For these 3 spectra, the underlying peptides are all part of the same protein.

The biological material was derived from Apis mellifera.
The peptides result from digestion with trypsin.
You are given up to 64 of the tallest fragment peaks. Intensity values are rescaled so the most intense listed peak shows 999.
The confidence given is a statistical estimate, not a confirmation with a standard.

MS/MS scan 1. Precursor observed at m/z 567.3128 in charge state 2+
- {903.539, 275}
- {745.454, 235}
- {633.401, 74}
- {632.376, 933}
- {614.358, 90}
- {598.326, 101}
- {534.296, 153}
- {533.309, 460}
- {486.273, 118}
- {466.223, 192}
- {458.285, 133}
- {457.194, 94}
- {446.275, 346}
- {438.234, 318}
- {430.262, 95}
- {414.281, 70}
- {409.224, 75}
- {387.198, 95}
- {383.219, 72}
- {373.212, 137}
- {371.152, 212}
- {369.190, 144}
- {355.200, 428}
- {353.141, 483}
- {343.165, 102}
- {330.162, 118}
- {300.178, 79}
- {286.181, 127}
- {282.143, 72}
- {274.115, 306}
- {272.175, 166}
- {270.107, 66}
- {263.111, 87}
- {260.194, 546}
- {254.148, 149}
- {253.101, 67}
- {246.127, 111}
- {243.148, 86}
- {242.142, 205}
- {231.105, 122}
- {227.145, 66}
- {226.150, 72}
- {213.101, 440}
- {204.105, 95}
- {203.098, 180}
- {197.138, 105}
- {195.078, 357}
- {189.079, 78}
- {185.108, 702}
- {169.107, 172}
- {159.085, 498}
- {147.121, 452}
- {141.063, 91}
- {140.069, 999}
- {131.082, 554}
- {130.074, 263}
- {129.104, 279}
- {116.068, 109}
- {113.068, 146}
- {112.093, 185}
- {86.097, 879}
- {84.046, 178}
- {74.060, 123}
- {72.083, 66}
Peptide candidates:
1. ETGTIVSWLK (confidence 99%)
Annotation: y2 +LK 260.194 | y3 +W 446.275 | y4 +S 533.309 | y5 +V 632.376 | y6 +I 745.454 | y8 +GT 903.539 | b2 +ET 231.105 | y1-H2O 129.104 | y5-H2O 614.358 | b3-H2O 270.107 | b4-H2O 371.152 | a2 203.098 | internal SWL-H2O 369.190 | internal TGTI 373.212 | internal SWL 387.198 | internal IVSW 486.273 | imm(V) 72.083 | imm(T) 74.060 | imm(E-H2O) 84.046 | imm(L/I) 86.097

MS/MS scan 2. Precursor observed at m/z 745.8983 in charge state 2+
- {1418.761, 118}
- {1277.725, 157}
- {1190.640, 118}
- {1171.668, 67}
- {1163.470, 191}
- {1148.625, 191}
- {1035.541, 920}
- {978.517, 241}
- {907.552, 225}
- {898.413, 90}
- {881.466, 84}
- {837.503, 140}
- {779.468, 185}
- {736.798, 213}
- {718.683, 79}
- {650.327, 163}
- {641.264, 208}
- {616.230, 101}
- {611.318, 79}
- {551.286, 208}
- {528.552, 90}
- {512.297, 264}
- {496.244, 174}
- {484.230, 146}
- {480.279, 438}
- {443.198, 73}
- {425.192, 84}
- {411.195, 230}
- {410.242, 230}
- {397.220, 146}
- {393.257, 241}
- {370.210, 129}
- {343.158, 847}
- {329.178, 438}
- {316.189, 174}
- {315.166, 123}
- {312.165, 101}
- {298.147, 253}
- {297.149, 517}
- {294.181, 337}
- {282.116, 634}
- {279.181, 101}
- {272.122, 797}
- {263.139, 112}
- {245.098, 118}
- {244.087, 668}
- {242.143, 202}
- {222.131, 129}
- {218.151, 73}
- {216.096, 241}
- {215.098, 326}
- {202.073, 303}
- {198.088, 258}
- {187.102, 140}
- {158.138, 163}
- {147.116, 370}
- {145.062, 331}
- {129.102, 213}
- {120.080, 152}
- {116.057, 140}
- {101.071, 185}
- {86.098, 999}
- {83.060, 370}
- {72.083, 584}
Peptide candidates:
1. VDGAIGAQWLSVFK (confidence 99%)
Annotation: y1 +K 147.116 | y2 +F 294.181 | y3 +V 393.257 | y4 +S 480.279 | y6 +WL 779.468 | y8 +AQ 978.517 | y9 +G 1035.541 | y10 +I 1148.625 | b2 +VD 215.098 | b3 +G 272.122 | b4 +A 343.158 | b9 898.413 | y1-H2O 129.102 | a2 187.102 | a4 315.166 | internal GAI 242.143 | internal DGA 244.087 | internal IGAQ 370.210 | internal GAQW 443.198 | imm(V) 72.083 | imm(L/I) 86.098 | imm(Q) 101.071 | imm(F) 120.080

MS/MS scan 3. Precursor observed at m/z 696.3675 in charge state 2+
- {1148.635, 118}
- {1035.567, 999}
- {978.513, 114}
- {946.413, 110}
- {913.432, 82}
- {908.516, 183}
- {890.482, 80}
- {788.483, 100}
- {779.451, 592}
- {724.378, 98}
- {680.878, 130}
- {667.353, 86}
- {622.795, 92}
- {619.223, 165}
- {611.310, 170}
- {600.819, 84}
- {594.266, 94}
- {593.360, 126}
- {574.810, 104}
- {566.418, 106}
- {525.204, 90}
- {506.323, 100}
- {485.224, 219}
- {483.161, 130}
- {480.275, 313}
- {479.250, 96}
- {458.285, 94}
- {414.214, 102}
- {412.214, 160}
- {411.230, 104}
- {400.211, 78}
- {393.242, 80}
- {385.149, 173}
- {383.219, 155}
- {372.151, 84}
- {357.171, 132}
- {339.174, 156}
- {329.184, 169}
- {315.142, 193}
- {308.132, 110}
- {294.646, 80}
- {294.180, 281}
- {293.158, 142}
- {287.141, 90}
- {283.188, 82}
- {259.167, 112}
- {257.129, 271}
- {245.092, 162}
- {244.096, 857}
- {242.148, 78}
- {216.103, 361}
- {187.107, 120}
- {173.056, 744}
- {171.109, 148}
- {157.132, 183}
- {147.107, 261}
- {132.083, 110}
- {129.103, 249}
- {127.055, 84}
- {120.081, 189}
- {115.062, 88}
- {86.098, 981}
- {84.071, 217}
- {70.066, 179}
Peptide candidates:
1. DGAIGAQWLSVFK (confidence 99%)
Annotation: y1 +K 147.107 | y2 +F 294.180 | y3 +V 393.242 | y4 +S 480.275 | y5 +L 593.360 | y6 +W 779.451 | y8 +AQ 978.513 | y9 +G 1035.567 | y10 +I 1148.635 | y10++ 574.810 | b2 +DG 173.056 | b3 +A 244.096 | b4 +I 357.171 | b5 +G 414.214 | b6 +A 485.224 | y1-H2O 129.103 | y7-NH3 890.482 | b4-H2O 339.174 | a3 216.103 | a4 329.184 | internal IG 171.109 | internal SV 187.107 | internal GAI 242.148 | internal QW 315.142 | imm(L/I) 86.098 | imm(F) 120.081

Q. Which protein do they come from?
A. Acetyltransferase component of pyruvate dehydrogenase complex (LOC100576646, A0A7M7MQF4).

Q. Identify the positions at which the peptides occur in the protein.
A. ETGTIVSWLK (81-90), VDGAIGAQWLSVFK (479-492), DGAIGAQWLSVFK (480-492).

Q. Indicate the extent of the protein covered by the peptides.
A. They cover 24 of 503 residues (5%).